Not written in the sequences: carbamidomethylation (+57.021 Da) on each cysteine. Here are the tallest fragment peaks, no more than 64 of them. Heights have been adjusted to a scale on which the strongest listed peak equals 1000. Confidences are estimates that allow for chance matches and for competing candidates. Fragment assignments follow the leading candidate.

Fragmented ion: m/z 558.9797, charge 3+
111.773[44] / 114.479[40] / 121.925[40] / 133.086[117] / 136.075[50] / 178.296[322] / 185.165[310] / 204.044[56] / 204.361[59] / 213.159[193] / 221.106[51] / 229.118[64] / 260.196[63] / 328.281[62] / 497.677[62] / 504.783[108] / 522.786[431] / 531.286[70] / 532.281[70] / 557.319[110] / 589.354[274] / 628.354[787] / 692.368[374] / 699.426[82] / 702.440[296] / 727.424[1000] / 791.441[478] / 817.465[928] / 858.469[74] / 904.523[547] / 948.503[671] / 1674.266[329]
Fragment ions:
229.118,DI internal
260.196,y(2)
557.319,b(5)
589.354,y(5)
628.354,b(6)
699.426,a(7)
702.440,y(6)
727.424,b(7)
817.465,y(7)
858.469,b(8)
948.503,y(8)
Putative peptide: RPFGVAVMDITDIIK (confidence 99%)
Mods: none
Calculated monoisotopic mass: 1673.9175 Da
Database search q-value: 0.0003
From protein: Dedicator of cytokinesis protein 2 (DOCK2, Q92608)
Residues: 321-335
Observed mass: 1673.917 Da
Order taken from the database: R1-V5, T11-I13, I14-K15

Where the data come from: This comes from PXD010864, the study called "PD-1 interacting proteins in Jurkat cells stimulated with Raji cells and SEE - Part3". The sample derives from Homo sapiens. Sample conditions: strain: Jurkat T cells with Raji B cells; material: cell lysate; extract: Strep-Tactin affinity purification of PD-1 complexes. Protease: trypsin. The instrument used was Orbitrap Fusion Lumos. Fragment m/z values are singly charged equivalents where a charge could be assigned, and as recorded otherwise.